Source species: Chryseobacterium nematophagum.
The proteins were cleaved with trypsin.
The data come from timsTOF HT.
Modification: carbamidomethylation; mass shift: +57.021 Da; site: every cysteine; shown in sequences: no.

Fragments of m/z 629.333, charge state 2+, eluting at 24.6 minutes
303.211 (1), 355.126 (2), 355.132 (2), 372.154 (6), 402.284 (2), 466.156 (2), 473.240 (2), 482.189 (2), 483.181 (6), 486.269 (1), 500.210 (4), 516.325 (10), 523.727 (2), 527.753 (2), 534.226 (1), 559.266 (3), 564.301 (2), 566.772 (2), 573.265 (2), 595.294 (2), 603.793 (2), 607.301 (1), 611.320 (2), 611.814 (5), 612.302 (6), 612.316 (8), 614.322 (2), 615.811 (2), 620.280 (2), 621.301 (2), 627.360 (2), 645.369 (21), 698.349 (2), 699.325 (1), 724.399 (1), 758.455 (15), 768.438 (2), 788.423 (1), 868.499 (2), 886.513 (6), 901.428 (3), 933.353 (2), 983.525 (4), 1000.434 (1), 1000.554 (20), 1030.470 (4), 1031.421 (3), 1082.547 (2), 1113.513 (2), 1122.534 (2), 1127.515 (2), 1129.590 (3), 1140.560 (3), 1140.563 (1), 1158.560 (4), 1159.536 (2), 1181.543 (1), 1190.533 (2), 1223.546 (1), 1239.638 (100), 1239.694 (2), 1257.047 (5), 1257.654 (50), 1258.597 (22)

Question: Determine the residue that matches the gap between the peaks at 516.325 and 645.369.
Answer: The observed gap, 129.044, agrees with the residue mass of glutamate (E), 129.043.

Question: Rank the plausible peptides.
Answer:
1. QENQLENVKR [99%]

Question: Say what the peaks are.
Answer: y2+ = 303.211, b3-NH3+ = 355.126, b3+ = 372.154, y3+ = 402.284, b4-NH3+ = 483.181, b4+ = 500.210, y4+ = 516.325, y5-H2O+ = 627.360, y5+ = 645.369, y6+ = 758.455, y7-H2O+ = 868.499, y7+ = 886.513, y8-NH3+ = 983.525, y8+ = 1000.554, y9+ = 1129.590, precursor+ = 1257.654

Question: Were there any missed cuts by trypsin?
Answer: 1 missed: after K9.

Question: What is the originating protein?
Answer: Glucokinase (D1631_13645, A0A3M7TL01), residues 71 to 80 (shared; other genes: 1).

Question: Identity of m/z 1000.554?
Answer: That's y8+ at m/z 1000.554, in other words the last 8 residues (NQLENVKR), charge 1+.

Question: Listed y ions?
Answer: y2, y3, y4, y5, y6, y7, y8 and y9.